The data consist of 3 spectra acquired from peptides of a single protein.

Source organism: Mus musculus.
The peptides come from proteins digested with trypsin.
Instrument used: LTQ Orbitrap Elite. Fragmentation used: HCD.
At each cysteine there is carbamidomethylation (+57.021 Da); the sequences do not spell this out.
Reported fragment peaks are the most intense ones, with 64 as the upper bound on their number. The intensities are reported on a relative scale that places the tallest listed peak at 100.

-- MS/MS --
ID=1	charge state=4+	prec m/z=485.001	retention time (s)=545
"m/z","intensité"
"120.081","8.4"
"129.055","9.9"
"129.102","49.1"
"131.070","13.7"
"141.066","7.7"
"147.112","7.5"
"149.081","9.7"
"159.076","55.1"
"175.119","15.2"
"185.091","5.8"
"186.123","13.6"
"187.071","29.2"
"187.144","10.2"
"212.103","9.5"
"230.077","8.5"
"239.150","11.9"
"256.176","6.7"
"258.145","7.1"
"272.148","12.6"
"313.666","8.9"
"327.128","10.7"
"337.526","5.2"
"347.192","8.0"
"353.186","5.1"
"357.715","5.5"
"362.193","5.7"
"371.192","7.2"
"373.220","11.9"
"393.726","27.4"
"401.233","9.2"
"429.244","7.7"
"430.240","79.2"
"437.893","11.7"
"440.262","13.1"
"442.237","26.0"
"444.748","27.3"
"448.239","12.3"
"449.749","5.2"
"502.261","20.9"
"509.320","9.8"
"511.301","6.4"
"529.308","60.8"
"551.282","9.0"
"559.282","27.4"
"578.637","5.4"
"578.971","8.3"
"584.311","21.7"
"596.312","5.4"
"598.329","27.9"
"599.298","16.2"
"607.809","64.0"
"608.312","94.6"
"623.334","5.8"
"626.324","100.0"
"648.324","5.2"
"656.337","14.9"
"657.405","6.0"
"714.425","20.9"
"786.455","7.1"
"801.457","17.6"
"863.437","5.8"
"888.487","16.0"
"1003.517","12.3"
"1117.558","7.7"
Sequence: DAVRPSPPNDSSGKVGPTR - 99%
Fragment annotation:
  626.324 b6+
  608.312 b6-H2O+
  430.240 y4+
  607.809 y12++
  529.308 y5+
  159.076 a2+
  187.071 b2+
  598.329 a6+
  559.282 y11++
  444.748 y9++
  442.237 b4+
  584.311 y17+++
  502.261 y10++
  714.425 y7+
  801.457 y8+
  599.298 y12-NH3++
  888.487 y9+
  175.119 y1+
  656.337 y13++
  186.123 internal GK
  440.262 internal VRPS
  1003.517 y10+
  373.220 y3+
  437.893 y13+++
  327.128 internal PND
  212.103 internal PN
  401.233 y8++
  313.666 b6++
  230.077 internal ND
  1117.558 y11+
  258.145 a3+
  256.176 internal VR
  511.301 y5-H2O+
  657.405 y6+
  185.091 internal PS
  362.193 b7++
  357.715 y7++
  353.186 b7-H2O++

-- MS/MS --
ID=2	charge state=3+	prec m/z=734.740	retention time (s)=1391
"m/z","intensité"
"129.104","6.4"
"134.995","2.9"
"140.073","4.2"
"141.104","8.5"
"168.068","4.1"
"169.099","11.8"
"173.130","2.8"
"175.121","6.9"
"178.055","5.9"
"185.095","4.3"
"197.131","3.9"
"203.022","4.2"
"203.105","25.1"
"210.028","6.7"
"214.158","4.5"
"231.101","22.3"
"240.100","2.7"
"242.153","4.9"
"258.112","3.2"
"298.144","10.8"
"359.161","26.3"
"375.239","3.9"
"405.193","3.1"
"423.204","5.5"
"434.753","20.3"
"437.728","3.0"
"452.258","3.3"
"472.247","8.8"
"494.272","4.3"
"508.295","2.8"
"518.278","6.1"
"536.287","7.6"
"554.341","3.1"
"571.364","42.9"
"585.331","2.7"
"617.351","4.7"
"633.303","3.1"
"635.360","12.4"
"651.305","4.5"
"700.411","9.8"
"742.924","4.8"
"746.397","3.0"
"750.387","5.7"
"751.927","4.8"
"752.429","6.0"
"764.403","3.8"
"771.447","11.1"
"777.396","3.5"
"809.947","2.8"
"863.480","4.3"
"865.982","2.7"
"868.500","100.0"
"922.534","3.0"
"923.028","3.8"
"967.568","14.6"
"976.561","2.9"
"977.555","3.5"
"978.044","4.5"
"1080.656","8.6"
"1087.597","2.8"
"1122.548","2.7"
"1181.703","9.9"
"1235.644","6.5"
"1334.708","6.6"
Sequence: TEQLLDPSHTLVPAEPVSLR - 90%
Fragment annotation:
  868.500 y8+
  571.364 y5+
  359.161 b3+
  203.105 a2+
  231.101 b2+
  434.753 y8++
  967.568 y9+
  635.360 internal PSHTLV
  169.099 internal PA
  771.447 y7+
  298.144 internal PAE
  1181.703 y11+
  700.411 y6+
  472.247 b4+
  1080.656 y10+
  141.104 internal PA-CO
  536.287 internal PSHTL
  175.121 y1+
  1334.708 b12+
  1235.644 b11+
  752.429 y14++ iso1
  423.204 internal PSHT
  242.153 internal QL
  751.927 y14++
  742.924 y14-H2O++
  978.044 y18-NH3++
  214.158 internal QL-CO
  185.095 internal PS
  375.239 y3+
  197.131 internal VP
  923.028 y17++ iso1
  977.555 y18-H2O++
  258.112 internal EQ
  554.341 y5-NH3+
  922.534 y17++
  585.331 b5+
  240.100 internal EQ-H2O
  865.982 y16++
  1122.548 b10+

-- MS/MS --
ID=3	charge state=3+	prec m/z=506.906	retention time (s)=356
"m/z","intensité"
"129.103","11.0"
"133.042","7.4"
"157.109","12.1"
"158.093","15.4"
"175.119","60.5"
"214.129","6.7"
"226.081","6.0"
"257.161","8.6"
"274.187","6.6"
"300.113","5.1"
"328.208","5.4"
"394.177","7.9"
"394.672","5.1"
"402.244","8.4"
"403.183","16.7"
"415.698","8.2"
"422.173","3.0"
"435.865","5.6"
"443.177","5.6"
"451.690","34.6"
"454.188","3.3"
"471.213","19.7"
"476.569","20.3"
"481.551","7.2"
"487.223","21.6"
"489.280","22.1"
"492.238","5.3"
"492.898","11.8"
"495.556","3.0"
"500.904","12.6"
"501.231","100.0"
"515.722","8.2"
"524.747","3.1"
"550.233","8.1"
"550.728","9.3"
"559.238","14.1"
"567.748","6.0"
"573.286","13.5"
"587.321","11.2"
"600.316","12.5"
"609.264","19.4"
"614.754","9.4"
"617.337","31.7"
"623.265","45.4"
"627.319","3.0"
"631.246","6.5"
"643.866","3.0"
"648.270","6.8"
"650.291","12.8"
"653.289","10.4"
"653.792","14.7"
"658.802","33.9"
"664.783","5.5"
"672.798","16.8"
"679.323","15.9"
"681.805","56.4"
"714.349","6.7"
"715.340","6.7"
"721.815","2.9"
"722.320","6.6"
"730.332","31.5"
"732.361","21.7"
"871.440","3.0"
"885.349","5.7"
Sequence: RGPCCRDQSQVR - 99%
Fragment annotation:
  501.231 precursor-NH3+++
  175.119 y1+
  681.805 y11++
  623.265 b10++
  451.690 b7++
  617.337 y5+
  489.280 y4+
  732.361 y6+
  487.223 internal RDQS
  471.213 b4+
  672.798 b11++
  158.093 y1-NH3+
  653.792 y10++ iso1
  559.238 b9++
  500.904 precursor-H2O+++
  600.316 y5-NH3+
  157.109 y1-H2O+
  653.289 y10++
  614.754 b10-NH3++
  550.728 b9-NH3++
  257.161 y2-NH3+
  402.244 y3+
  515.722 b8++
  550.233 b9-H2O++
  394.177 b6++
  133.042 immonium C(cam)
  214.129 b2+
  715.340 y6-NH3+
  714.349 y6-H2O+
  274.187 y2+
  631.246 b5+
  885.349 b7-NH3+
  435.865 y10+++
  443.177 b7-NH3++
  454.188 b4-NH3+
  524.747 y8++
  871.440 y7-NH3+

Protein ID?
RIKEN cDNA 4930407I10 gene (4930407I10Rik, D3Z5T8).